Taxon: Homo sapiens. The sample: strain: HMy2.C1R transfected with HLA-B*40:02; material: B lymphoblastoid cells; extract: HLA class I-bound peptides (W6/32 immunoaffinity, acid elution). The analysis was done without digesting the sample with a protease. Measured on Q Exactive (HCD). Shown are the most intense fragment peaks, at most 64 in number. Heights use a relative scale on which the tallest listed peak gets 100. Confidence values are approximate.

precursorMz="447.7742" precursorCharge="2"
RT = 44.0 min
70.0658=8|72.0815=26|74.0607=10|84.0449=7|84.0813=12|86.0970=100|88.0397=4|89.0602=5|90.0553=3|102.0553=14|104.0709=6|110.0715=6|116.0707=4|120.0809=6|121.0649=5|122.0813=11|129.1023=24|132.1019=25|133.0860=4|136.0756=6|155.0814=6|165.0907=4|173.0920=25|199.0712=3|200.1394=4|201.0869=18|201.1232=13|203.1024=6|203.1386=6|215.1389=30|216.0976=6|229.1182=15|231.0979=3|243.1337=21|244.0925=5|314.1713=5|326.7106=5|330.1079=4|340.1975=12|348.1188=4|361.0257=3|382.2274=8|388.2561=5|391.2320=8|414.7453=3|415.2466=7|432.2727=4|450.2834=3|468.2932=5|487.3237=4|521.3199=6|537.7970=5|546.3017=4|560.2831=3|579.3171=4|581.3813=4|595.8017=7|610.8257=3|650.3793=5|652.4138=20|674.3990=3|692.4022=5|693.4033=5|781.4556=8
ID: LEALKHAL
Certainty: firm, 99%
Modifications: none | Precursor error: +0.4 ppm | Bonds covered: 7 of 7 | From protein: COP9 signalosome complex subunit 4 (COPS4, Q9BT78) | Position in protein: 223-230 | Species: Homo sapiens
Ions assigned: y1 at 132.1019, y2 at 203.1386, y3 at 340.1975, y4 at 468.2932, y5 at 581.3813, y6 at 652.4138, y6^2 at 326.7106, y7 at 781.4556, y7^2 at 391.2320, b2 at 243.1337, b3 at 314.1713, b6 at 692.4022, b7^2 at 382.2274, y4-18 at 450.2834, b6-18 at 674.3990, a2 at 215.1389, int. EA-28 at 173.0920, int. EA at 201.0869, imm E-18 at 84.0449, imm K-17 at 84.0813, imm L/I at 86.0970, imm E at 102.0553, imm H at 110.0715